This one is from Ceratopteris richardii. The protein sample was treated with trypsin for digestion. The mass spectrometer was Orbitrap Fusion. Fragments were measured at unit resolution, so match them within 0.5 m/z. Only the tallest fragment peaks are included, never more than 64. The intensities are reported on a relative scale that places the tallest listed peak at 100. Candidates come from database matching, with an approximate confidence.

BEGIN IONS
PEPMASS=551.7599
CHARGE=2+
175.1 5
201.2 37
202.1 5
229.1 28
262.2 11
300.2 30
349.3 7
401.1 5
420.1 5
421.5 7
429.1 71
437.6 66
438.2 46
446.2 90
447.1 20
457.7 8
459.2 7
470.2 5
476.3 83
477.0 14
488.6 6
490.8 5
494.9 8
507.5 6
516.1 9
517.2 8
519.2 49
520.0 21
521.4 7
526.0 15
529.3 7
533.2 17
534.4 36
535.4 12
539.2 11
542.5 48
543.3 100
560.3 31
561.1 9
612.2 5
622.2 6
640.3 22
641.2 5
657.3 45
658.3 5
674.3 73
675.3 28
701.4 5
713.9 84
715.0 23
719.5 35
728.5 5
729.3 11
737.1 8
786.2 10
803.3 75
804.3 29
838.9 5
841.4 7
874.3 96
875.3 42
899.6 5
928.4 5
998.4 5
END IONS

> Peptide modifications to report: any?
No, none to report.

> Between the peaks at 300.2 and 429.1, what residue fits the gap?
They sit 128.9 apart, and that matches glutamate (E) (residue mass 129.0).

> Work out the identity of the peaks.
175.1 (y1); 262.2 (y2); 446.2 (y4); 560.3 (y5); 674.3 (y6); 803.3 (y7); 874.3 (y8); 437.6 (y8(2+)); 229.1 (b2); 300.2 (b3); 429.1 (b4); 657.3 (b6); 841.4 (b8); 928.4 (b9); 640.3 (b6-17); 201.2 (a2); 401.1 (a4); 542.5 (precursor-18(2+)); 447.1 (y4+i); 561.1 (y5+i); 641.2 (b6-17+i); 658.3 (b6+i); 675.3 (y6+i); 804.3 (y7+i); 875.3 (y8+i)

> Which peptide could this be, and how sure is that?
DLAENNPSSR
Match probability: 0.99
Other candidates: -

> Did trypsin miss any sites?
Zero missed sites.

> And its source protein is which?
Chalcone synthase (KP509_10G063300, A0A8T2U2H5), residues 237 to 246; number of other genes with the same peptide: 5.

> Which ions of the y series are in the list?
y1, y2, y4, y5, y6, y7 and y8.